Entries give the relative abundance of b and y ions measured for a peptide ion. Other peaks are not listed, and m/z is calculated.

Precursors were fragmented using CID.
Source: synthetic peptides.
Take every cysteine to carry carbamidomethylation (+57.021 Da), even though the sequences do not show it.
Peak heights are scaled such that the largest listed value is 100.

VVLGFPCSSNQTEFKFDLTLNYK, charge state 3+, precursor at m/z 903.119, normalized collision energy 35
	269.155 = 0.2 = y4++
	310.176 = 0.4 = y2
	312.228 = 0.9 = b3
	369.250 = 1.3 = b4
	376.221 = 0.5 = y6++
	424.219 = 0.6 = y3
	507.269 = 0.3 = y8++
	516.318 = 6.9 = b5
	537.303 = 0.7 = y4
	571.316 = 1.2 = y9++
	613.371 = 0.6 = b6
	638.351 = 1.3 = y5
	644.850 = 1.3 = y10++
	709.372 = 1.2 = y11++
	751.435 = 2.3 = y6
	759.896 = 2.2 = y12++
	773.401 = 3.6 = b7
	860.433 = 2.3 = b8
	866.462 = 16.1 = y7
	880.946 = 4.1 = y14++
	924.462 = 2.0 = y15++
	947.466 = 0.7 = b9
	967.978 = 1.5 = y16++
	978.962 = 0.6 = b17++
	1013.530 = 1.8 = y8
	1035.504 = 0.6 = b18++
	1047.994 = 2.4 = y17++
	1061.508 = 0.8 = b10
	1086.027 = 0.9 = b19++
	1096.520 = 100.0 = y18++
	1141.625 = 0.5 = y9
	1142.570 = 1.1 = b20++
	1170.054 = 11.5 = y19++
	1189.567 = 0.9 = b11
	1198.565 = 21.7 = y20++
	1199.591 = 13.3 = b21++
	1255.107 = 19.7 = y21++
	1281.123 = 0.3 = b22++
	1288.694 = 0.7 = y10
	1304.641 = 0.2 = y22++
	1419.657 = 0.6 = b13
	1566.726 = 0.3 = b14

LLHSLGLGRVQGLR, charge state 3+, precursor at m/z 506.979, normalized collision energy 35
	173.116 = 0.4 = y3++
	175.119 = 1.5 = y1
	226.137 = 0.9 = b4++
	227.175 = 4.1 = b2
	237.145 = 0.1 = y4++
	286.679 = 0.1 = y5++
	288.203 = 0.1 = y2
	311.190 = 0.1 = b6++
	345.224 = 1.7 = y3
	364.234 = 17.2 = b3
	367.732 = 0.4 = b7++
	393.241 = 5.7 = y7++
	396.242 = 0.1 = b8++
	449.783 = 4.2 = y8++
	451.266 = 4.8 = b4
	473.283 = 2.8 = y4
	474.293 = 2.9 = b9++
	478.293 = 22.7 = y9++
	523.827 = 0.4 = b10++
	534.835 = 28.0 = y10++
	564.350 = 5.1 = b5
	572.352 = 2.0 = y5
	578.352 = 66.4 = y11++
	587.856 = 1.4 = b11++
	616.367 = 1.9 = b12++
	621.372 = 2.0 = b6
	646.881 = 100.0 = y12++
	672.909 = 2.8 = b13++
	703.423 = 5.5 = y13++
	728.453 = 0.1 = y6
	734.456 = 1.5 = b7
	785.474 = 0.3 = y7
	791.477 = 0.2 = b8
	898.558 = 0.1 = y8
	947.578 = 0.1 = b9
	955.580 = 0.1 = y9
	1155.696 = 0.1 = y11
	1231.727 = 0.1 = b12

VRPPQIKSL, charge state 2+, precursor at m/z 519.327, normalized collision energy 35
	219.134 = 15.6 = y2
	256.177 = 43.2 = b2
	289.674 = 1.7 = b5++
	343.216 = 0.4 = y6++
	346.216 = 3.8 = b6++
	347.229 = 16.1 = y3
	353.230 = 1.7 = b3
	391.742 = 0.9 = y7++
	410.264 = 27.6 = b7++
	450.282 = 1.7 = b4
	453.780 = 100.0 = b8++
	460.313 = 9.0 = y4
	469.793 = 5.4 = y8++
	578.341 = 30.2 = b5
	588.372 = 0.8 = y5
	685.424 = 0.8 = y6
	691.425 = 89.1 = b6
	782.477 = 67.0 = y7
	819.520 = 41.2 = b7
	906.552 = 4.9 = b8
	938.578 = 0.2 = y8

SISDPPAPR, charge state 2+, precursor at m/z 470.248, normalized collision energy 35
	175.119 = 0.4 = y1
	201.123 = 29.6 = b2
	269.161 = 10.8 = y5++
	272.172 = 5.5 = y2
	288.155 = 5.1 = b3
	326.674 = 0.2 = y6++
	343.209 = 0.6 = y3
	370.190 = 5.2 = y7++
	403.182 = 30.9 = b4
	426.732 = 1.2 = y8++
	440.262 = 4.7 = y4
	500.235 = 2.2 = b5
	537.314 = 54.5 = y5
	597.288 = 0.3 = b6
	652.341 = 9.7 = y6
	668.325 = 4.4 = b7
	739.373 = 100.0 = y7
	765.378 = 0.4 = b8
	852.457 = 0.1 = y8

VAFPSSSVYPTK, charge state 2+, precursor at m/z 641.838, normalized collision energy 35
	248.160 = 0.6 = y2
	318.181 = 11.6 = b3
	345.213 = 11.2 = y3
	415.234 = 0.6 = b4
	434.724 = 0.2 = y8++
	483.251 = 28.3 = y9++
	502.266 = 0.7 = b5
	508.277 = 6.8 = y4
	556.785 = 100.0 = y10++
	589.298 = 1.1 = b6
	592.303 = 0.8 = y11++
	607.345 = 1.1 = y5
	676.330 = 0.6 = b7
	694.377 = 1.6 = y6
	775.398 = 3.2 = b8
	781.409 = 2.4 = y7
	868.441 = 3.1 = y8
	938.462 = 10.7 = b9
	965.494 = 67.4 = y9
	1035.515 = 0.3 = b10
	1112.562 = 8.5 = y10
	1136.562 = 0.4 = b11
	1183.599 = 1.0 = y11

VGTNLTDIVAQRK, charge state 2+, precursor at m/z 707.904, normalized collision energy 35
	258.145 = 2.6 = b3
	303.214 = 10.1 = y2
	372.188 = 3.3 = b4
	415.248 = 1.2 = y7++
	431.272 = 13.2 = y3
	465.772 = 2.3 = y8++
	485.272 = 18.8 = b5
	502.310 = 59.1 = y4
	522.314 = 5.9 = y9++
	579.336 = 15.8 = y10++
	586.320 = 24.3 = b6
	601.378 = 54.5 = y5
	629.859 = 41.3 = y11++
	634.852 = 8.6 = b12++
	658.370 = 26.8 = y12++
	701.346 = 8.8 = b7
	714.462 = 63.1 = y6
	814.430 = 9.0 = b8
	829.489 = 49.3 = y7
	913.499 = 16.3 = b9
	930.537 = 100.0 = y8
	984.536 = 2.7 = b10
	1043.621 = 20.5 = y9
	1112.595 = 3.0 = b11
	1157.664 = 6.4 = y10
	1258.711 = 1.0 = y11
	1268.696 = 7.0 = b12
	1315.733 = 0.4 = y12